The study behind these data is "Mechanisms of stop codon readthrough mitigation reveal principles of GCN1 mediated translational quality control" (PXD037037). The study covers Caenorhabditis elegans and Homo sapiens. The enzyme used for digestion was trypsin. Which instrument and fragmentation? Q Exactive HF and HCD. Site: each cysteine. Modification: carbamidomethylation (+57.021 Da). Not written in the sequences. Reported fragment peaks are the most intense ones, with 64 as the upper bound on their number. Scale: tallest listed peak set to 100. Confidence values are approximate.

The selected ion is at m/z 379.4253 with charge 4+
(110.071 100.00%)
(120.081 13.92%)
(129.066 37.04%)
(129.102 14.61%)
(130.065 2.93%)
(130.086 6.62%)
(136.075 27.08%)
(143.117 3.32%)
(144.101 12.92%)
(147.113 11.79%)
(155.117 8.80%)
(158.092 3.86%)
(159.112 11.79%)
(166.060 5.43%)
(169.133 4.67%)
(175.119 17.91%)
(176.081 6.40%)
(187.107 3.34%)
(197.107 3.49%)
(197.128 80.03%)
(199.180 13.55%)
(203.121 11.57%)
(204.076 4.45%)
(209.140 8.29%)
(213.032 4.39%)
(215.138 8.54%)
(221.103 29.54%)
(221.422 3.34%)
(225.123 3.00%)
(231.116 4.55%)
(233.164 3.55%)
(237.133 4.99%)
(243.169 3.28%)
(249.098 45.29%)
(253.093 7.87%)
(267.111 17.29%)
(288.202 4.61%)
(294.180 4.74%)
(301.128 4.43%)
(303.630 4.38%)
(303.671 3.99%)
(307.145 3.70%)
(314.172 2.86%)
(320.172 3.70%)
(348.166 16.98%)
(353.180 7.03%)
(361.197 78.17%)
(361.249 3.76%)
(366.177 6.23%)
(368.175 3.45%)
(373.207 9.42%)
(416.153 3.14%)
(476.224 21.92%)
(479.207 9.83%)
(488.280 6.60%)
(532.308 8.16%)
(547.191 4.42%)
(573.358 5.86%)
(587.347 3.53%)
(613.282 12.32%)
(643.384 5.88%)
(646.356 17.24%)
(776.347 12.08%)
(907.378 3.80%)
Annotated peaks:
immonium H: 110.071
immonium Y: 136.075
y1-NH3: 158.092
y1: 175.119
a2: 215.138
b2-H2O: 225.123
y4^2: 307.145
int. EHV-H2O: 348.166
y2: 361.197
int. EHV: 366.177
int. HVM: 368.175
int. YHD: 416.153
y3: 476.224
y4: 613.282
y5: 776.347
y6: 907.378
Proposed peptides: {"EIEHVMYHDWR": "secure, 99%"}
Modifications: none
Theoretical neutral mass: 1513.6772 Da
Precursor mass error: -3.4 ppm
Share of listed intensity explained: 39%
Backbone bonds with an ion: 6 of 10
Protein match: Small ribosomal subunit protein mS34 (MRPS34, P82930)
Position in protein: 130-140
Organism: Homo sapiens
Measured neutral mass: 1513.672 Da